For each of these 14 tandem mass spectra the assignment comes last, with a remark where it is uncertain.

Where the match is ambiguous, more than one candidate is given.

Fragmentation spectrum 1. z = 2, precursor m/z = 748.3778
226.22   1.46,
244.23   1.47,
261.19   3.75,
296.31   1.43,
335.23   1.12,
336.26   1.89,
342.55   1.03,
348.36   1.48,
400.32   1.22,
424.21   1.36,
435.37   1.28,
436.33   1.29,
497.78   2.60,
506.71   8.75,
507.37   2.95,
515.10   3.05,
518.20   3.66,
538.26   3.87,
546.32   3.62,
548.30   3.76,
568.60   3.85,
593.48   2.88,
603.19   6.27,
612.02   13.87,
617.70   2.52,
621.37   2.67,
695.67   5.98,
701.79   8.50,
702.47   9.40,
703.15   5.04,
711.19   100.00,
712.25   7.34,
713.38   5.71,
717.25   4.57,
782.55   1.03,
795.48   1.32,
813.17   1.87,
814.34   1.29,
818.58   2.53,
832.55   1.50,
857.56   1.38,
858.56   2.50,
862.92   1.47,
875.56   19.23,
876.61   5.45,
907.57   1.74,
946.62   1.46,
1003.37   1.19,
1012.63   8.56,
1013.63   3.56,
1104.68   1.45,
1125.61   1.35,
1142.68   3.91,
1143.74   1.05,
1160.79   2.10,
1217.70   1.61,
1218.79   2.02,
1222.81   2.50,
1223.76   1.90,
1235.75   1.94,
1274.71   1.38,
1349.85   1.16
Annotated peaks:
- y2, 261.19
- y6, 717.25
- y7, 818.58
- y8, 875.56
- y9, 1012.63
- y9++, 506.71
- y11, 1222.81
- y11++, 612.02
- b5, 621.37
- y8-NH3, 858.56
- y9-H2O++, 497.78
- b11-NH3, 1218.79
- a5, 593.48
- y8 13C, 876.61
- y9 13C, 1013.63
- y11 13C, 1223.76
Best hit: (+57.02)-ESPLHGTQNTINK
Probability correct: 35%
Other contenders: E(+57.02)SPLHGTQNTINK (35%)
Too few site-determining ions to place the modification firmly.

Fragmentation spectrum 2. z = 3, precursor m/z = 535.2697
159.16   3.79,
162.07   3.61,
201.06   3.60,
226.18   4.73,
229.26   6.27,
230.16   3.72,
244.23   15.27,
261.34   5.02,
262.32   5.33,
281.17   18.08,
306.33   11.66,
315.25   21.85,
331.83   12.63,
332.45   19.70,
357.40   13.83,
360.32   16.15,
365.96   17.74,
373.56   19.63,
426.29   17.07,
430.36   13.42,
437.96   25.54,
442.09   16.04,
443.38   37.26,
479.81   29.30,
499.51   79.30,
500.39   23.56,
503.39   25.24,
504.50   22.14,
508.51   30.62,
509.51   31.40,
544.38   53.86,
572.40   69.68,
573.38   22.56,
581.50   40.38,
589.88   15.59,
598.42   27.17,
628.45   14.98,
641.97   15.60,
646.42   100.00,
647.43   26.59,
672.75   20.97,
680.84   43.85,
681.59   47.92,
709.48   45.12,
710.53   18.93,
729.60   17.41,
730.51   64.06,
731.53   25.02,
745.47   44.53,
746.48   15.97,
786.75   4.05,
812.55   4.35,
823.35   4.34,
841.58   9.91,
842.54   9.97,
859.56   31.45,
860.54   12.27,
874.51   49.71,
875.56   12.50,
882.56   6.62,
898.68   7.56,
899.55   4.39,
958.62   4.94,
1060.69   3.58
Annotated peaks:
- y2, 244.23
- y3, 315.25
- y4, 443.38
- y5, 544.38
- y6, 730.51
- y6++, 365.96
- y7, 859.56
- y7++, 430.36
- y8, 958.62
- y8++, 479.81
- b6, 646.42
- b7, 745.47
- b7++, 373.56
- b8, 874.51
- b8++, 437.96
- b9, 1060.69
- b10++, 581.50
- b12++, 680.84
- b13++, 729.60
- y2-H2O, 226.18
- y4-NH3, 426.29
- y7-NH3, 842.54
- b6-H2O, 628.45
- b10-H2O++ or y10++, 572.40
- imm. W, 159.16
- b6 13C, 647.43
- y6 13C, 731.53
- b7 13C, 746.48
- y7 13C, 860.54
- b8 13C, 875.56
Best hit: (+42.01)-KDSSSVVEWTQAPK
Probability correct: 70%
Other contenders: K(+42.01)DSSSVVEWTQAPK (10%)
Too few site-determining ions to place the modification firmly.
From protein: TBC1 domain family member 15 (TBC1D15, Q8TC07); Protein positions: 68-81

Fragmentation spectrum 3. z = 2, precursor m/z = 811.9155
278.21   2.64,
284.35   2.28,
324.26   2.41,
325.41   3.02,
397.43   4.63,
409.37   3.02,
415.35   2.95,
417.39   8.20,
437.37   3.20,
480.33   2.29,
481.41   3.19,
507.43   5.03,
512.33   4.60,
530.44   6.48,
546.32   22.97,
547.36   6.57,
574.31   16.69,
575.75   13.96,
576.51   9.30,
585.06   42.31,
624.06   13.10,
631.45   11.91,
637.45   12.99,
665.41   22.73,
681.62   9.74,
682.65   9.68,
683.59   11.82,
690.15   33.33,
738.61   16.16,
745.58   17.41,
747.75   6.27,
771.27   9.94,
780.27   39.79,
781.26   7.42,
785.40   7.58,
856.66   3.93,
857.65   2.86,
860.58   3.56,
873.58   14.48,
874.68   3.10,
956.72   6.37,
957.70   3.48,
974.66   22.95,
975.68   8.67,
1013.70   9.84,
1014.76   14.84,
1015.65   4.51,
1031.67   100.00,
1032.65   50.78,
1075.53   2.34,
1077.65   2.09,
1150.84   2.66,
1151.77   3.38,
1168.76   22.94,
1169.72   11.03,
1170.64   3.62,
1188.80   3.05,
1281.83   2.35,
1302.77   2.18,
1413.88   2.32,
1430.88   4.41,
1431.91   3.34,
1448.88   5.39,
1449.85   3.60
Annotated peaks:
- y3, 417.39
- y4, 530.44
- y5, 631.45
- y6, 745.58
- y7, 873.58
- y8, 974.66
- y9, 1031.67
- y10, 1168.76
- y10++, 585.06
- y11, 1281.83
- y12++, 690.15
- b13, 1448.88
- y7-NH3, 856.66
- y8-H2O, 956.72
- y9-H2O, 1013.70
- y9-H2O++, 507.43
- y10-H2O, 1150.84
- y10-NH3, 1151.77
- y13-H2O++, 738.61
- b3-H2O, 324.26
- b5-H2O, 574.31
- b8-H2O, 860.58
- b10-H2O, 1075.53
- b11-H2O, 1188.80
- b12-H2O, 1302.77
- b13-H2O, 1430.88
- y7 13C, 874.68
- y8 13C, 975.68
- y9 13C, 1032.65
- y10 13C, 1169.72
- b13 13C, 1449.85
Best hit: ES(+27.99)PLHGTQNTINKR
Probability correct: 60%
Other contenders: (+27.99)-ESPLHGTQNTINKR (25%)
Too few site-determining ions to place the modification firmly.
From protein: Avidin (AVD, P02701); Protein positions: 70-83

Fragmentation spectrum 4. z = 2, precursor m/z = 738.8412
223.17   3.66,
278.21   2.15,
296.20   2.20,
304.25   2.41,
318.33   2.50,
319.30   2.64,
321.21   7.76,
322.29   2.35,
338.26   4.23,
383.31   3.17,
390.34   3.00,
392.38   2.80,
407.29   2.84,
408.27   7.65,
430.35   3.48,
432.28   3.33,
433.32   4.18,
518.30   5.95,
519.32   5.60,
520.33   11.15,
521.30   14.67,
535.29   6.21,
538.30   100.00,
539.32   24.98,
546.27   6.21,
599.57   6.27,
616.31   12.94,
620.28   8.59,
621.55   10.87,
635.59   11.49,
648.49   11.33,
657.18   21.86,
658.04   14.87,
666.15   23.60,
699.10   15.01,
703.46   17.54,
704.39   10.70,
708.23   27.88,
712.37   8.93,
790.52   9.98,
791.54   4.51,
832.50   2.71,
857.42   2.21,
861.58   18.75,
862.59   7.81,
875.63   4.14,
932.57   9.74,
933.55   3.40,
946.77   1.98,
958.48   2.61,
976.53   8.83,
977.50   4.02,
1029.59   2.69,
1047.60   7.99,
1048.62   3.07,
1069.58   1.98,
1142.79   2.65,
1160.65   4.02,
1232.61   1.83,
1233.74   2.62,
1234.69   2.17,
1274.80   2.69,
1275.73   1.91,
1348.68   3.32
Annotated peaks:
- y3, 432.28
- y4, 519.32
- y5, 620.28
- y7, 790.52
- y8, 861.58
- y9, 976.53
- y10, 1047.60
- y12, 1233.74
- y13, 1348.68
- b4, 430.35
- b6, 616.31
- b9, 857.42
- y10-H2O, 1029.59
- y7 13C, 791.54
- y8 13C, 862.59
- y9 13C, 977.50
- y10 13C, 1048.62
- y12 13C, 1234.69
Best hit: KDADAN(+0.98)AGLTSC(+57.02)PR
Probability correct: 99%
Other contenders: none
Mass error: +0.3 ppm; From protein: SH3 and PX domain-containing protein 2A (SH3PXD2A, Q5TCZ1); Protein positions: 738-751; Residues the ladder does not order: A3-D4, G8-L9, C12-R14

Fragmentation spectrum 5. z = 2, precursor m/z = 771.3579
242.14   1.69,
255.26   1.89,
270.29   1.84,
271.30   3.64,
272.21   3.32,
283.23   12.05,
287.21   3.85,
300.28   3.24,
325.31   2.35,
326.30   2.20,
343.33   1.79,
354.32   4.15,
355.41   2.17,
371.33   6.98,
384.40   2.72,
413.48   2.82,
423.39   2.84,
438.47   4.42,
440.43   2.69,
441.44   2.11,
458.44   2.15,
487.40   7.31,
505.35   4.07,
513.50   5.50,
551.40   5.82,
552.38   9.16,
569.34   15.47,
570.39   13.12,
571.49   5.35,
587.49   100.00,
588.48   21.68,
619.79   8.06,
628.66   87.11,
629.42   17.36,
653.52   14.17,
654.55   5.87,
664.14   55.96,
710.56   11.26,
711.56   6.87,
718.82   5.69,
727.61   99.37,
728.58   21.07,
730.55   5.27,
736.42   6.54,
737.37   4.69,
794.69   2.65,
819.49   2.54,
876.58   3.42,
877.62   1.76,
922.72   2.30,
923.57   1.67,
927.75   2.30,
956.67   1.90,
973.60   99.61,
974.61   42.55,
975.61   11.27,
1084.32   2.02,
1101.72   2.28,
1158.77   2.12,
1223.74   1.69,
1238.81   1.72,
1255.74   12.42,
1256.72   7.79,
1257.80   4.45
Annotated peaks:
- y4, 505.35
- y7, 819.49
- y8, 876.58
- y9, 973.60
- y10, 1101.72
- y11, 1158.77
- y12, 1255.74
- y12++, 628.66
- y13++, 664.14
- b3, 287.21
- b4, 384.40
- b6, 569.34
- b12, 1223.74
- y6-H2O, 730.55
- b3-NH3, 270.29
- b5-H2O, 423.39
- b6-NH3, 552.38
- y8 13C, 877.62
- y9 13C, 974.61
- y12 13C, 1256.72
Best hit: SQAPGQPGAS(+27.99)QWGSR
Probability correct: 85%
Other contenders: none
Mass error: -0.4 ppm; From protein: DAZ-associated protein 1 (DAZAP1, Q96EP5); Protein positions: 195-209; Residues the ladder does not order: S1-Q2, A9-Q11, G13-R15

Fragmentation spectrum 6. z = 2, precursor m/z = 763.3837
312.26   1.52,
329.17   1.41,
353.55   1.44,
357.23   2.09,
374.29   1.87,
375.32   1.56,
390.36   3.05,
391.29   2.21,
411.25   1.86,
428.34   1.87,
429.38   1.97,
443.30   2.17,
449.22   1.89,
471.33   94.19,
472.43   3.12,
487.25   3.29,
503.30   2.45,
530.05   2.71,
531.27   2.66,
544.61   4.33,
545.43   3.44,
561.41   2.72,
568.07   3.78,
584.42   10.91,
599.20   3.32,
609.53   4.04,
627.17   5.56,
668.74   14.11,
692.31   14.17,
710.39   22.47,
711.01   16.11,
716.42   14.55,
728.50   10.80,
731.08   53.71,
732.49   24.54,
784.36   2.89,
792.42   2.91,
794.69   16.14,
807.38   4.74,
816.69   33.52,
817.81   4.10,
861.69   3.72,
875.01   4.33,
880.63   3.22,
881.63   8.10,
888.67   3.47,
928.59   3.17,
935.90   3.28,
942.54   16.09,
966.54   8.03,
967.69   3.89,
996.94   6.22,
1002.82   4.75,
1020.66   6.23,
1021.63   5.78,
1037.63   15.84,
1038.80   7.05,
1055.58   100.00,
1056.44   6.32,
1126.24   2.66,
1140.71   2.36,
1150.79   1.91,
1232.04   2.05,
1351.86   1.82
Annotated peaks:
- y3, 374.29
- y4, 471.33
- y5, 584.42
- y7, 794.69
- y8, 881.63
- y11, 1140.71
- b5, 443.30
- b8, 732.49
- b10, 942.54
- b11, 1055.58
- y3-NH3, 357.23
- b11-H2O, 1037.63
- y4 13C, 472.43
- b11-H2O 13C, 1038.80
- b11 13C, 1056.44
Best hit: (+27.99)-AASQGSDSPLLPAQR
Probability correct: 45%
Other contenders: AAS(+27.99)QGSDSPLLPAQR (40%)
Too few site-determining ions to place the modification firmly.

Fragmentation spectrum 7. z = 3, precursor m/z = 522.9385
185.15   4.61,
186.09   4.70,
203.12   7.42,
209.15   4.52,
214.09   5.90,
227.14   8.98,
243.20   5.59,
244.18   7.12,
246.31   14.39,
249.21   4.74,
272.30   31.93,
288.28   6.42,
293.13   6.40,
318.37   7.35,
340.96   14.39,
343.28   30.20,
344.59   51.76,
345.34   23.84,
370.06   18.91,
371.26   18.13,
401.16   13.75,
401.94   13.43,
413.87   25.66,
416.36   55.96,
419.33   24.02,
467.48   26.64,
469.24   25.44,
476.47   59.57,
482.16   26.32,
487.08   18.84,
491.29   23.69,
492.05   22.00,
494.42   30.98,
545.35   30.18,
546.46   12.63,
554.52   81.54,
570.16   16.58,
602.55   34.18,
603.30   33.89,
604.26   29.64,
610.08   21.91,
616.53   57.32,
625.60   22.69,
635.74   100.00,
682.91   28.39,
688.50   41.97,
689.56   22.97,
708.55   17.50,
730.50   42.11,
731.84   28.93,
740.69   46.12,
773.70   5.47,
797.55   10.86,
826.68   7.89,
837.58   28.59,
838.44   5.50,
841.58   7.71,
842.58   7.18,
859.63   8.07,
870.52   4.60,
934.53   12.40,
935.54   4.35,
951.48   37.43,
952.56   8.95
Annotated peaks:
- y2, 246.31
- y4, 416.36
- y6, 616.53
- y7, 730.50
- y8, 859.63
- y11++, 625.60
- y12++, 682.91
- y13++, 740.69
- b2, 203.12
- b5, 545.35
- b7, 837.58
- b7++, 419.33
- b8, 951.48
- b8++, 476.47
- y8-H2O, 841.58
- b2-H2O, 185.15
- b2-NH3, 186.09
- b8-H2O++, 467.48
- b5 13C, 546.46
- b7 13C, 838.44
- b8 13C, 952.56
Best hit: SN(+0.98)DKVYENVTGLVK
Probability correct: 95%
Other contenders: none
Mass error: -0.0 ppm; From protein: Focal adhesion kinase 1 (PTK2, Q05397); Protein positions: 920-933; Residues the ladder does not order: K4-V5, V9-T10, G11-L12, V13-K14

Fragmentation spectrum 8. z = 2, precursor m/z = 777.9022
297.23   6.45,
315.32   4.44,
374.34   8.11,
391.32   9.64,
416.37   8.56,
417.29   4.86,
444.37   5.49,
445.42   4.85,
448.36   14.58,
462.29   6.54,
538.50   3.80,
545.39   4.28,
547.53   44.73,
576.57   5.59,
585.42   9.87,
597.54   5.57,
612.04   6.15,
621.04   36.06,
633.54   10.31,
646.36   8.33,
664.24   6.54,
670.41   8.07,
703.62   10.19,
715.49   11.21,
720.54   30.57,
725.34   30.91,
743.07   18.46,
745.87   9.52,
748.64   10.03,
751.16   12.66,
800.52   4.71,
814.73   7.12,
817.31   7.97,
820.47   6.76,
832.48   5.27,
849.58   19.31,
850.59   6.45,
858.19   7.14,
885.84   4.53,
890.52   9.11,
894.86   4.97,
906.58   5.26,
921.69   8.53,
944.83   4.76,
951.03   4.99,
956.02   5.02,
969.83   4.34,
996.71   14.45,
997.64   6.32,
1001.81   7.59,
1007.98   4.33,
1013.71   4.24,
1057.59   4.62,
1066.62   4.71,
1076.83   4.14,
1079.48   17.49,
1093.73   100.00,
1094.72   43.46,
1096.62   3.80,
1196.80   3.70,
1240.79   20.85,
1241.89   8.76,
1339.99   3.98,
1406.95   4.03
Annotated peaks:
- y3, 391.32
- y4, 576.57
- y5, 633.54
- y6, 720.54
- y7, 849.58
- y8, 996.71
- y9, 1093.73
- y9++, 547.53
- y10, 1240.79
- y10++, 621.04
- y11++, 670.41
- b3, 315.32
- b4, 462.29
- y3-NH3, 374.34
- y7-NH3, 832.48
- y7-H2O++, 416.37
- b3-H2O, 297.23
- b4-H2O, 444.37
- y7 13C, 850.59
- y8 13C, 997.64
- y9 13C, 1094.72
- y10 13C, 1241.89
Best hit: QSVFPFESGK(+57.02)PFK
Probability correct: 65%
Other contenders: QSVFPFESGKPFK(+57.02) (5%)
Too few site-determining ions to place the modification firmly.

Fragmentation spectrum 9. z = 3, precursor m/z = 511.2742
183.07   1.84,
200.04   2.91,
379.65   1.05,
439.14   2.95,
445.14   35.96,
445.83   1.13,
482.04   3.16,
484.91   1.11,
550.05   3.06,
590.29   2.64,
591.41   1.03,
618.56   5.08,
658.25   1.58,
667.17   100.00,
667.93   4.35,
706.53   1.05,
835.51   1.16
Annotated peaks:
- y11++, 618.56
- y12++, 667.17
- y12+++, 445.14
- b2, 200.04
Best hit: AQPHRPSPASSLQR
Probability correct: 90%
Other contenders: none
Mass error: -0.5 ppm; From protein: SH3 and PX domain-containing protein 2A (SH3PXD2A, Q5TCZ1); Protein positions: 587-600; Residues the ladder does not order: A1-Q2, H4-R14

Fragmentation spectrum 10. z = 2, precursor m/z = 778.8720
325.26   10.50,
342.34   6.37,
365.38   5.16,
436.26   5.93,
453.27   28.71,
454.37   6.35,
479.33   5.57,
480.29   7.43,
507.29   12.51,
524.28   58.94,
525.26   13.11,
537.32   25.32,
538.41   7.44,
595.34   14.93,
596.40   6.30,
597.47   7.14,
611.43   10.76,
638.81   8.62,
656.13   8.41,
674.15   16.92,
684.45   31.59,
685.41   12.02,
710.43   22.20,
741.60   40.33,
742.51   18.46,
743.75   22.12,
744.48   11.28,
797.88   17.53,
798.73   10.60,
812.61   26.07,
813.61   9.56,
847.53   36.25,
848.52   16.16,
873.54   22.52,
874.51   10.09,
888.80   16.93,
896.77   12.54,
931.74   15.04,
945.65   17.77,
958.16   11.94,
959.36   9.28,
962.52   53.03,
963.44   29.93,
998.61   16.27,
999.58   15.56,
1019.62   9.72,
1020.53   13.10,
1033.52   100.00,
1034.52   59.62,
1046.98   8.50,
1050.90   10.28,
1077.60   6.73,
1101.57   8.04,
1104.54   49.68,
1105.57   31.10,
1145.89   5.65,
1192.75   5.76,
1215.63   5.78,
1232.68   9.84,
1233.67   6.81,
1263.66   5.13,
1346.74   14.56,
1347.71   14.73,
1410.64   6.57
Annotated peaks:
- y3, 365.38
- y4, 480.29
- y5, 537.32
- y6, 684.45
- y7, 847.53
- y8, 962.52
- y9, 1033.52
- y10, 1104.54
- y11, 1232.68
- y12, 1346.74
- y12++, 674.15
- b3, 325.26
- b4, 453.27
- b5, 524.28
- b6, 595.34
- b7, 710.43
- b8, 873.54
- b9, 1020.53
- b10, 1077.60
- b11, 1192.75
- b12, 1263.66
- b13, 1410.64
- y11-NH3, 1215.63
- b4-NH3, 436.26
- b5-NH3, 507.29
- b4 13C, 454.37
- b5 13C, 525.26
- y5 13C, 538.41
- b6 13C, 596.40
- y6 13C, 685.41
- y7 13C, 848.52
- b8 13C, 874.51
- y8 13C, 963.44
- y9 13C, 1034.52
- y10 13C, 1105.57
- y11 13C, 1233.67
- y12 13C, 1347.71
Best hit: (+26.02)-LANQAADYFGDAFK
Probability correct: 85%
Other contenders: none
Mass error: -0.8 ppm; From protein: Programmed cell death 6-interacting protein (PDCD6IP, Q8WUM4); Protein positions: 216-229; Residues the ladder does not order: L1-A2

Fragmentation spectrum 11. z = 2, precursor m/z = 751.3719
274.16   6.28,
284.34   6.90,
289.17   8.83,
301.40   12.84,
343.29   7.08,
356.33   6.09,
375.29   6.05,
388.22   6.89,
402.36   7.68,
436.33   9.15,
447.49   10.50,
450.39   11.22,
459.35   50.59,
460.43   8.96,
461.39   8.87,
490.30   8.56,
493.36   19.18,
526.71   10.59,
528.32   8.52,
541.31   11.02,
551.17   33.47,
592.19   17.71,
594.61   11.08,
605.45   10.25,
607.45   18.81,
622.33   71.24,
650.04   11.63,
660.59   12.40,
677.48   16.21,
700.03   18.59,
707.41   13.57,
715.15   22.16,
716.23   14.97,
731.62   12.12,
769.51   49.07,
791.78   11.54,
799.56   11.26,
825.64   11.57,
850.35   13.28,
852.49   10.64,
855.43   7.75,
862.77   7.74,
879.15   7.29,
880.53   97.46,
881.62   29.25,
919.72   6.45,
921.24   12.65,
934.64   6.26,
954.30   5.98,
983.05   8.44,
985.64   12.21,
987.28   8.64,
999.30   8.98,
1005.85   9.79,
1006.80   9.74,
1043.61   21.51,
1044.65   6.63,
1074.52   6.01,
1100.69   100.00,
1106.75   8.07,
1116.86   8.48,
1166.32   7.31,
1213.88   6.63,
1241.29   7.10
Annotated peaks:
- y4, 450.39
- y7, 880.53
- y8, 1043.61
- y9, 1100.69
- y9++, 551.17
- y10++, 607.45
- b2, 289.17
- b3, 402.36
- b4, 459.35
- b5, 622.33
- b6, 769.51
- b4 13C, 460.43
- y7 13C, 881.62
- y8 13C, 1044.65
Best hit: (+27.99)-FLLGYFPWDSTK
Probability correct: 90%
Other contenders: none
Mass error: +0.2 ppm; From protein: TBC1 domain family member 15 (TBC1D15, Q8TC07); Protein positions: 358-369; Residues the ladder does not order: F1-L2, P7-W8, D9-K12

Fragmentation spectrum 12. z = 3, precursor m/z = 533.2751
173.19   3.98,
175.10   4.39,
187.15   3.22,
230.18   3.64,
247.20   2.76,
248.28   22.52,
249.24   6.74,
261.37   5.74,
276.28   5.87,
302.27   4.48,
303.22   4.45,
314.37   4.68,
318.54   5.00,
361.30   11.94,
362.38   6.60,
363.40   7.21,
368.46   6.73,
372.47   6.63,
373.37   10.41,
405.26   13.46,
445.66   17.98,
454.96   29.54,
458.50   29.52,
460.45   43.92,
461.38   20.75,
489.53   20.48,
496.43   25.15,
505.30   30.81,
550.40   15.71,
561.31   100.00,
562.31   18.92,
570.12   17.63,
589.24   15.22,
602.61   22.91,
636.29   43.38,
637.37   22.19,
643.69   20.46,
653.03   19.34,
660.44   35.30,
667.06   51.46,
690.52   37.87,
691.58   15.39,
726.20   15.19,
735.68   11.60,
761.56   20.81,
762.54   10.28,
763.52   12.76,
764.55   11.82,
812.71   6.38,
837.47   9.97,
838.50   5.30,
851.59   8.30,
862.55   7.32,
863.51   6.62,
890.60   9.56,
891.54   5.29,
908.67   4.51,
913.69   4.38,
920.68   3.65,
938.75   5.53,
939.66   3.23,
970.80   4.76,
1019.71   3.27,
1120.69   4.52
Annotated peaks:
- y2, 248.28
- y3, 363.40
- y4, 460.45
- y5, 561.31
- y6, 660.44
- y7, 761.56
- y8, 908.67
- y8++, 454.96
- y13++, 726.20
- b2, 276.28
- b3, 405.26
- b6, 690.52
- b7, 837.47
- b10++, 570.12
- y2-H2O, 230.18
- y7-H2O++, 372.47
- y8-H2O, 890.60
- y12-H2O++, 653.03
- b9-H2O, 1019.71
- b10-H2O, 1120.69
- b12-H2O++, 667.06
- y5 13C, 562.31
- b6 13C, 691.58
- y7 13C, 762.54
- b7 13C, 838.50
Best hit: FKEEGVFTVTPDTK
Probability correct: 99%
Other contenders: none
Mass error: -0.0 ppm; From protein: CUB domain-containing protein 1 (CDCP1, Q9H5V8); Protein positions: 541-554; Residues the ladder does not order: E4-V6, T13-K14

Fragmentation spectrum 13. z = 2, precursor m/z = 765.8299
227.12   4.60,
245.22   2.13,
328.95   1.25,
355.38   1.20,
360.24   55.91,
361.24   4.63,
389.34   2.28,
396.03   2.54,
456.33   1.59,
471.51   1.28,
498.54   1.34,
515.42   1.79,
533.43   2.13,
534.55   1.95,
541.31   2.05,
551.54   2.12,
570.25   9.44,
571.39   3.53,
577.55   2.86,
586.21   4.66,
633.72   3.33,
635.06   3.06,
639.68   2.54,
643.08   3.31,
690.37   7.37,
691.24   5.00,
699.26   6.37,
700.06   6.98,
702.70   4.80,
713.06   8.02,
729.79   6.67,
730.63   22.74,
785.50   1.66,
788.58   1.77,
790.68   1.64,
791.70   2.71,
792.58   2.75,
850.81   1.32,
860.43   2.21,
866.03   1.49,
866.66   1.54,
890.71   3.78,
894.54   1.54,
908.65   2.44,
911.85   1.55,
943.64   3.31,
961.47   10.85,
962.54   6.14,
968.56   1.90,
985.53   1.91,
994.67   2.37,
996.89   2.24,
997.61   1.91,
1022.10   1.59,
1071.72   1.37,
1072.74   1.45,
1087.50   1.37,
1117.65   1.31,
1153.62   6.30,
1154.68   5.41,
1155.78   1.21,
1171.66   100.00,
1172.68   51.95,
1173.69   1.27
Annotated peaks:
- y3, 360.24
- y5, 570.25
- b5, 586.21
- b7, 860.43
- b8, 961.47
- b10, 1171.66
- y2-H2O, 245.22
- b8-H2O, 943.64
- b10-H2O, 1153.62
- y3 13C, 361.24
- y5 13C, 571.39
- b8 13C, 962.54
- b10 13C, 1172.68
Best hit: IYHGN(+0.98)C(+57.02)NTPIPED
Probability correct: 85%
Other contenders: IYHGNC(+57.02)N(+0.98)TPIPED (15%)
Too few site-determining ions to place the modification firmly.
Mass error: -0.3 ppm; From protein: Xyloside xylosyltransferase 1 (XXYLT1, Q8NBI6); Protein positions: 381-393; Residues the ladder does not order: I1-N5, C6-N7, P9-I10, P11-D13

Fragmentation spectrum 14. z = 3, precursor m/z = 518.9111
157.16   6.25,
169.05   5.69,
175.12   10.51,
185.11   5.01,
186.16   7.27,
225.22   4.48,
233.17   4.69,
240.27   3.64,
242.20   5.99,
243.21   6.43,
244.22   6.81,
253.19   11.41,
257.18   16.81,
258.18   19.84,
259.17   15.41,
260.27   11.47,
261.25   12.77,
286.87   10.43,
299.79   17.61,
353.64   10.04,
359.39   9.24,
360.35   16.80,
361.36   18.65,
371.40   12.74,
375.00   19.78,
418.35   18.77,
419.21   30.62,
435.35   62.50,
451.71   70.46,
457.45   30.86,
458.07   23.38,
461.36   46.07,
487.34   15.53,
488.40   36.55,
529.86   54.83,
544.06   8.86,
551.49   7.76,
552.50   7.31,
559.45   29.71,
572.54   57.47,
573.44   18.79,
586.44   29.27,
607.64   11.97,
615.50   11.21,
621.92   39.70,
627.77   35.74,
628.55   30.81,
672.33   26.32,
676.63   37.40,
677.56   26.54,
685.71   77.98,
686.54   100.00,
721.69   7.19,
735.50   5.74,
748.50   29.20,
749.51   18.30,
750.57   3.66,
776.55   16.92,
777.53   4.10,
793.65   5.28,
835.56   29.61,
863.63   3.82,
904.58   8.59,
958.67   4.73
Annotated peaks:
- y1, 175.12
- y3, 435.35
- y4, 572.54
- y4++, 286.87
- y5++, 360.35
- y6, 776.55
- y7, 904.58
- y9++, 559.45
- y10++, 627.77
- y11++, 685.71
- y11+++, 457.45
- b2, 186.16
- y1-H2O, 157.16
- b2-NH3, 169.05
- y4 13C, 573.44
- y6 13C, 777.53
Best hit: GQN(+0.98)HNVQGFHPYR
Probability correct: 75%
Other contenders: GQNHN(+0.98)VQGFHPYR (20%)
Too few site-determining ions to place the modification firmly.
From protein: DAZ-associated protein 1 (DAZAP1, Q96EP5); Protein positions: 394-406

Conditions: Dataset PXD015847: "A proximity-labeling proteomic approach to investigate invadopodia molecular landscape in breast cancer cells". Sample species: Homo sapiens. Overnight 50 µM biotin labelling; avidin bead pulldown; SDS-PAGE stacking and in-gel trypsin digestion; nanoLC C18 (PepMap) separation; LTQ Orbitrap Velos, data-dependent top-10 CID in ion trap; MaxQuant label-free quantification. Enzyme used for proteolysis: trypsin. The instrument used was LTQ Orbitrap Velos. Fragment masses are of low resolution, good to about 0.5 m/z.